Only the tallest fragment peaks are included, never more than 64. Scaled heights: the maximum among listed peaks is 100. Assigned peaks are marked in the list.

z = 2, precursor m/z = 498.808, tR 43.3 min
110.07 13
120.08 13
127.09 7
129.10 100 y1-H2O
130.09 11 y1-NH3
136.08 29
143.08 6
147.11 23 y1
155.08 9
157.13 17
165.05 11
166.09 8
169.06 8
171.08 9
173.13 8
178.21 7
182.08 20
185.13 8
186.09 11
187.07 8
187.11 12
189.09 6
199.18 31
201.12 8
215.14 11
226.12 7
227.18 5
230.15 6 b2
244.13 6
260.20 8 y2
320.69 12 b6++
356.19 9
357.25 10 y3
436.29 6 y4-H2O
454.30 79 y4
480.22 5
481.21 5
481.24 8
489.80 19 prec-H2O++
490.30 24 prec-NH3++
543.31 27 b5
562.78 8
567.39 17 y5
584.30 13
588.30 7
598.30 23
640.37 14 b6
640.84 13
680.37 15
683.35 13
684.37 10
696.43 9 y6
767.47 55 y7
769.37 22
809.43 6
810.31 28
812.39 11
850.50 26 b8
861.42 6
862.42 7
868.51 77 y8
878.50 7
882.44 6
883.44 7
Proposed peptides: {"KTAELPPLK": 0.99}
Chemical formula: C46H81N11O13
Calculated monoisotopic mass: 995.6015 Da
Bond coverage: 8 of 8
Protein's organism: Homo sapiens
Residues whose order the peaks leave open: none

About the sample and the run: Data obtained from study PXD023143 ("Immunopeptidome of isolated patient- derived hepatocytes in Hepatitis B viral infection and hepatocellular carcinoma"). Sample organism: Homo sapiens. Measurement was carried out with no protease digestion. The instrument was Orbitrap Fusion Lumos, and the fragmentation method was HCD.